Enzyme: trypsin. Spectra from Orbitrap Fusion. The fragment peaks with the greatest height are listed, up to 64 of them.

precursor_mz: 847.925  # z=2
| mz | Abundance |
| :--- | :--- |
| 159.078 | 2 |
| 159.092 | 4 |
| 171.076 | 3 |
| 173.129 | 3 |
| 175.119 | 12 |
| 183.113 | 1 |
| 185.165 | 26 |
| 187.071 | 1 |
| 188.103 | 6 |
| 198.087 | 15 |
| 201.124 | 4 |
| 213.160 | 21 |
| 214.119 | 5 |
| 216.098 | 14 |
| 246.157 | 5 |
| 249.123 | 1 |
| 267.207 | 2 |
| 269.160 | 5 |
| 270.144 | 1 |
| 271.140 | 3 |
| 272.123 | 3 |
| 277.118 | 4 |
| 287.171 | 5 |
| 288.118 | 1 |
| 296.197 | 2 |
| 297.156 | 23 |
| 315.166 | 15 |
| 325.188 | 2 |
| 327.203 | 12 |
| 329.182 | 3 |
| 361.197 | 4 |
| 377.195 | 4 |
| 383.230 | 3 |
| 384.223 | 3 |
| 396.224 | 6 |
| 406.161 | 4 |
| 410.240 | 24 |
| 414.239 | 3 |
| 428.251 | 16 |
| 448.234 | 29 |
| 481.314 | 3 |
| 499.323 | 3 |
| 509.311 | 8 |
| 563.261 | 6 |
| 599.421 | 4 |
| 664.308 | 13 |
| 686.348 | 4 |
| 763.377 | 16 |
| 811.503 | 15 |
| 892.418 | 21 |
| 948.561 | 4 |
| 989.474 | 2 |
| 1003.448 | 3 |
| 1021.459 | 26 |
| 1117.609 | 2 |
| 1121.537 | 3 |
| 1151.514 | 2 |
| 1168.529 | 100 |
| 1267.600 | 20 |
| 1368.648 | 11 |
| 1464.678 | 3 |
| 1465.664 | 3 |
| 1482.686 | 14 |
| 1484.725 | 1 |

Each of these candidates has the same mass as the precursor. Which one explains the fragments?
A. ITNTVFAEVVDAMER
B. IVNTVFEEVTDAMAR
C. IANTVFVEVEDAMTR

Answer: B

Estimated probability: 99%
Matched peaks:
159.078,DA-CO internal
173.129,TV-CO internal
175.119,y1
183.113,TV-H2O internal
185.165,a2
187.071,DA internal
188.103,NT-CO internal
198.087,NT-H2O internal
201.124,TV internal
213.160,b2
214.119,VN internal
216.098,NT internal
246.157,y2
249.123,FE-CO internal
277.118,FE internal
288.118,TDA internal
327.203,b3
377.195,y3
406.161,FEE internal
410.240,b4-H2O
428.251,b4
448.234,y4
509.311,b5-H2O
563.261,y5
664.308,y6
763.377,y7
892.418,y8
1003.448,y9-H2O
1021.459,y9
1151.514,y10-NH3
1168.529,y10
1267.600,y11
1368.648,y12
1464.678,y13-H2O
1465.664,y13-NH3
1482.686,y13
Probably mixed in: KGETLIDTAMTLNAMHPDLLVVR, 3+, precursor 846.79. Ions: b3 315.166, y5 599.421, y7 811.503, y8 948.561